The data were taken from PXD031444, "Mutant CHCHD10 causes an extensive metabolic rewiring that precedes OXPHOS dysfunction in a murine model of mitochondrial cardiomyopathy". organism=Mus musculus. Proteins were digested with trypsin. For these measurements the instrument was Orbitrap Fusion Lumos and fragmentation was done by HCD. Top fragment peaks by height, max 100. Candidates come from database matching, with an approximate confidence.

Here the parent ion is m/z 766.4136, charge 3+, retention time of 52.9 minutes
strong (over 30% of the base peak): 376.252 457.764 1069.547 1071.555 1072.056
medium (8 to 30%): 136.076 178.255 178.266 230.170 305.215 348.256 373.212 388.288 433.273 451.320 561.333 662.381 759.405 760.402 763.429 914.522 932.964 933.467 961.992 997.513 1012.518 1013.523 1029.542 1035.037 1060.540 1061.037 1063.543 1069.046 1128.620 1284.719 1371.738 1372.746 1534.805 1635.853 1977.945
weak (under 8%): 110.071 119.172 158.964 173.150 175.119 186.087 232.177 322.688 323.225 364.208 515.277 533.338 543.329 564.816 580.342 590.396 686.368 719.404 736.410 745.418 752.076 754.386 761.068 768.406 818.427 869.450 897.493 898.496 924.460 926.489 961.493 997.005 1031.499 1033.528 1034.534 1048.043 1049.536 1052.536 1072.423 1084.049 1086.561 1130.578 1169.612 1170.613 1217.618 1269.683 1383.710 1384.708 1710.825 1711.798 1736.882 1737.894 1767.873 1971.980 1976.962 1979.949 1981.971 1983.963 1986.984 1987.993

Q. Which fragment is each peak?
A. 136.076 Imm-Y, 305.215 cleaved tag, 348.256 a1, 376.252 b1, 433.273 b2, 451.320 y1, 457.764 y4++, 515.277 y5++, 533.338 a3, 561.333 b3, 564.816 y6++, 590.396 y2-NH3, 662.381 b4, 686.368 y9++, 745.418 b5-H2O, 760.402 precursor-H2O+++, 763.429 b5, 818.427 y11++, 897.493 y4-NH3, 898.496 a6, 914.522 y4, 924.460 y13-NH3++, 926.489 b6, 961.493 y14++, 1012.518 y5-NH3, 1013.523 b7, 1029.542 y5, 1052.536 b8-H2O, 1128.620 y6, 1169.612 b9, 1170.613 b9 iso1, 1284.719 y8, 1371.738 y9, 1372.746 y9 iso1, 1383.710 b11, 1384.708 b11 iso1, 1534.805 y10, 1635.853 y11, 1736.882 y12, 1737.894 y12 iso1

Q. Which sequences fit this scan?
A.
1) (tmtpro)-AGQTTYSGVVDC(cam)FRK(tmtpro) (99%)

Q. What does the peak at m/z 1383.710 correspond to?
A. The peak at m/z 1383.710 comes from b11, that is, the first 11 residues (AGQTTYSGVVD), charge 1+.

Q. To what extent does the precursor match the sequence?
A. Theoretical m/z 766.4116; mass error +2.6 ppm.

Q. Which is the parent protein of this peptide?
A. Electrogenic aspartate/glutamate antiporter SLC25A12, mitochondrial (Slc25a12, Q8BH59), residues 552 to 566.

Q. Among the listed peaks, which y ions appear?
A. y1, y4, y5, y6, y8, y9, y10, y11, y12 and y14.